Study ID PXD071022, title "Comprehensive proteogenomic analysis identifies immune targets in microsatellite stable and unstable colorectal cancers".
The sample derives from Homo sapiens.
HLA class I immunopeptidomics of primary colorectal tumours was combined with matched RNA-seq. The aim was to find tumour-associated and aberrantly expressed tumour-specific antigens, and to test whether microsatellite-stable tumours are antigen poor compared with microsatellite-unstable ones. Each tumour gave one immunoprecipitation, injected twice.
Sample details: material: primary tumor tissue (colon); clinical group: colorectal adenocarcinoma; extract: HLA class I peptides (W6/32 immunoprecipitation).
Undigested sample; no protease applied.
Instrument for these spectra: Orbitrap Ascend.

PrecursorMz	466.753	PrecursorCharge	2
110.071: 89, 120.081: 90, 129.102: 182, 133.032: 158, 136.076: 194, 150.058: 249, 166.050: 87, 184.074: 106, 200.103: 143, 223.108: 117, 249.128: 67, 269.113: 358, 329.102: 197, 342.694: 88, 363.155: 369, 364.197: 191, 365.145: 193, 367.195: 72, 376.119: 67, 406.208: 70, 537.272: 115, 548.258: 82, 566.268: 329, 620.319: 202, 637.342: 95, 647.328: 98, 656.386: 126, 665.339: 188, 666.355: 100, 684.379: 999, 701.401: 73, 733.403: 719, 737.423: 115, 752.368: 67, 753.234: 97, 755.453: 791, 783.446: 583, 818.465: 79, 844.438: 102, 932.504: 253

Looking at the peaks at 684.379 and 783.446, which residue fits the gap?
A residue mass of 99.068, that of valine (V), matches the observed gap of 99.067.

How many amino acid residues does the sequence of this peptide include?
Residue count: 8.

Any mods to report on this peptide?
Negative.

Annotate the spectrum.
150.058 -> y(1)+ +M, 249.128 -> y(2)+ +V, 620.319 -> y(5)+ +RSQ, 733.403 -> y(6)+ +I, 200.103 -> b(2)+ +AQ, 684.379 -> b(6)+, 342.694 -> b(6)++, 783.446 -> b(7)+ +V, 844.438 -> y(7)-NH3+, 656.386 -> a(6)+, 755.453 -> a(7)+, 932.504 -> prec+

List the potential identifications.
AQIRSQVM, 0.90